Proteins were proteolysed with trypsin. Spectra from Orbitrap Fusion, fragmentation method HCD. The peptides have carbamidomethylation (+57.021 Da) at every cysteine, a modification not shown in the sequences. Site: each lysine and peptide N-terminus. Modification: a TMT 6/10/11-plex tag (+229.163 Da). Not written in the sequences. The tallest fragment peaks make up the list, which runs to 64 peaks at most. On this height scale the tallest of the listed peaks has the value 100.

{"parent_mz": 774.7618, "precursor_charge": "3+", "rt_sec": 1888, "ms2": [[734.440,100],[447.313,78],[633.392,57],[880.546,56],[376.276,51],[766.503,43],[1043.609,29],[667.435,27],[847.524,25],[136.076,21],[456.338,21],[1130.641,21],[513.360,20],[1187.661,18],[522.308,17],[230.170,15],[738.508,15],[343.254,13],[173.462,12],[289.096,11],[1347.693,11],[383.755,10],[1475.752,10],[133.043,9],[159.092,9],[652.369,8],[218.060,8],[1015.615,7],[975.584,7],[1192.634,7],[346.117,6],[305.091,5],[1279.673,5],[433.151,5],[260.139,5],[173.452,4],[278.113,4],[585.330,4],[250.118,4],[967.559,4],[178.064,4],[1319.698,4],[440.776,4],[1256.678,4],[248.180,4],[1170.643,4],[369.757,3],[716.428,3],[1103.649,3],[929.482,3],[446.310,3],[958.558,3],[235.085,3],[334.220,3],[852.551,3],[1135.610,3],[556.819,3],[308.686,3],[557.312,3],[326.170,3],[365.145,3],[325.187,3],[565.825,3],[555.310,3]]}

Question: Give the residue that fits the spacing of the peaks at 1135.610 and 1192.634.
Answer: The two peaks differ by 57.024; this matches glycine (G), residue mass 57.021.

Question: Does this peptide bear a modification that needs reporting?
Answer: No modification to report.

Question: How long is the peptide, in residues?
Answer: The peptide has 17 residues.

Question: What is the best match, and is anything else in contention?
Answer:
  LLGPGVNYSGCQITWAK: 99%

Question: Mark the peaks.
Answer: {"376.28": "y1", "447.31": "y2", "633.39": "y3", "734.44": "y4", "847.52": "y5", "975.58": "y6", "1135.61": "y7", "1192.63": "y8", "1279.67": "y9", "343.25": "b1", "456.34": "b2", "513.36": "b3", "667.44": "b5", "766.50": "b6", "880.55": "b7", "1043.61": "b8", "1130.64": "b9", "1187.66": "b10", "1347.69": "b11", "1475.75": "b12", "308.69": "y3-NH3^2+", "716.43": "y4-H2O", "958.56": "y6-NH3", "1170.64": "b10-NH3", "738.51": "a6", "852.55": "a7", "1015.62": "a8", "1319.70": "a11", "218.06": "int. GC", "250.12": "int. NY-CO", "278.11": "int. NY", "289.10": "int. CQ", "305.09": "int. SGC", "325.19": "int. LGPG", "346.12": "int. GCQ", "365.15": "int. NYS", "433.15": "int. SGCQ", "133.04": "immonium C(cam)", "136.08": "immonium Y", "159.09": "immonium W", "230.17": "whole tag"}

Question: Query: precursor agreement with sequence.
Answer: From the calculated m/z, 774.7609, an error of +1.2 ppm follows.

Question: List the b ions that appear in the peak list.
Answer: b1, b2, b3, b5, b6, b7, b8, b9, b10, b11 and b12.